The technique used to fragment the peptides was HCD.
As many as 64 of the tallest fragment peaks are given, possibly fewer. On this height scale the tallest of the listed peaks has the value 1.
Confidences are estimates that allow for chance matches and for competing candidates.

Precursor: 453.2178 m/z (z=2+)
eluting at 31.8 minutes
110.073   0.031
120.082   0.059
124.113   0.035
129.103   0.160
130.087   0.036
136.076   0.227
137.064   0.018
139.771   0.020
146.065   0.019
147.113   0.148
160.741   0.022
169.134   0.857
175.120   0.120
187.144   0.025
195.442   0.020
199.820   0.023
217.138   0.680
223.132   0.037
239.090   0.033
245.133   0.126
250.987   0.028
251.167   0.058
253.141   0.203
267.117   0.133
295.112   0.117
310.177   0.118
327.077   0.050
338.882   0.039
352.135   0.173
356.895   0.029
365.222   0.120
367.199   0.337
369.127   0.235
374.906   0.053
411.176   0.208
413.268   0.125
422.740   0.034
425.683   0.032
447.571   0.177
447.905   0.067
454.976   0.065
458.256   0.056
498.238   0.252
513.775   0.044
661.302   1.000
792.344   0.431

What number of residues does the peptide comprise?
7 residues long.

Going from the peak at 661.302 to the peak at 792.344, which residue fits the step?
Here the gap is 131.042, a match for methionine (M) with its residue mass of 131.040.

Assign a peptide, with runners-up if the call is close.
LMYMGYK
Confidence: 99%

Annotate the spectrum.
129.103 is y1-H2O | 130.087 is y1-NH3 | 136.076 is Y immonium | 147.113 is y1 | 217.138 is a2 | 245.133 is b2 | 267.117 is internal MY-CO | 295.112 is internal MY | 310.177 is y2 | 352.135 is internal YMG | 367.199 is y3 | 498.238 is y4 | 661.302 is y5 | 792.344 is y6

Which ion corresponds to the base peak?
Identity of m/z 661.302: y5 - the last 5 residues (YMGYK), charge 1+.

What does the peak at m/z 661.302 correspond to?
m/z 661.302 = y5; the last 5 residues (YMGYK), charge 1+.